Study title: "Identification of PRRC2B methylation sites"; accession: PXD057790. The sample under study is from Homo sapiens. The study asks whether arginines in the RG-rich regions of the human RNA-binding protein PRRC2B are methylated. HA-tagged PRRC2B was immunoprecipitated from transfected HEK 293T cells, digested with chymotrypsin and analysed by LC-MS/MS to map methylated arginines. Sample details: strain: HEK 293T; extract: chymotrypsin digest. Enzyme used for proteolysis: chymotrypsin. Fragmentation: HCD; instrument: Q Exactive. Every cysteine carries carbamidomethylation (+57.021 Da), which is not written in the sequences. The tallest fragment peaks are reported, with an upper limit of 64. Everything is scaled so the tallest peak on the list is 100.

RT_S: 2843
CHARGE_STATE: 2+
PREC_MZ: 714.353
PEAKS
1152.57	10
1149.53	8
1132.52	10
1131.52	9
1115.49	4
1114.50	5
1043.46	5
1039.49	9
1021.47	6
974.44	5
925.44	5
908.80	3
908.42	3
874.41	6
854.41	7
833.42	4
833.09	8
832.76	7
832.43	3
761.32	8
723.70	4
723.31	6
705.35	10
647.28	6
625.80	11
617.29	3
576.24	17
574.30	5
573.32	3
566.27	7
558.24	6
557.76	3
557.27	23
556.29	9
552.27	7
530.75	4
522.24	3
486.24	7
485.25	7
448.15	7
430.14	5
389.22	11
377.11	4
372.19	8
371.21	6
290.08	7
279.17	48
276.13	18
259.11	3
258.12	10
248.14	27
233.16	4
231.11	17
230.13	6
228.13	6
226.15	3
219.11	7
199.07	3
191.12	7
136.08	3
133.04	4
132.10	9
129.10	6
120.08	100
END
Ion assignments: 132.10 y1 +L, 279.17 y2 +F, 854.41 y7, 925.44 y8 +A, 1039.49 y9 +N, 1152.57 y10 +L, 276.13 b2 +QF, 389.22 b3 +L, 574.30 b5 +NA, 1149.53 b10, 908.42 y8-NH3, 1021.47 y9-H2O, 258.12 b2-H2O, 259.11 b2-NH3, 371.21 b3-H2O, 372.19 b3-NH3, 485.25 b4-H2O, 486.24 b4-NH3, 556.29 b5-H2O, 557.27 b5-NH3, 974.44 b8-NH3, 530.75 b9-H2O^2+, 1131.52 b10-H2O, 1132.52 b10-NH3, 566.27 b10-H2O^2+, 248.14 a2, 705.35 p-H2O^2+, 191.12 internal AF-CO, 219.11 internal AF, 228.13 internal LN, 290.08 internal CE, 377.11 internal CES, 448.15 internal CESA, 120.08 F immonium, 133.04 C(cam) immonium
Call: QFLNAKCESAFL
How sure: secure
Modifications: only the fixed ones; Chemical formula: C64H98N16O19S; Backbone bonds with an ion: 6 of 11; From protein: Large ribosomal subunit protein eL24 (RPL24, P83731); Observed mass: 1426.691 Da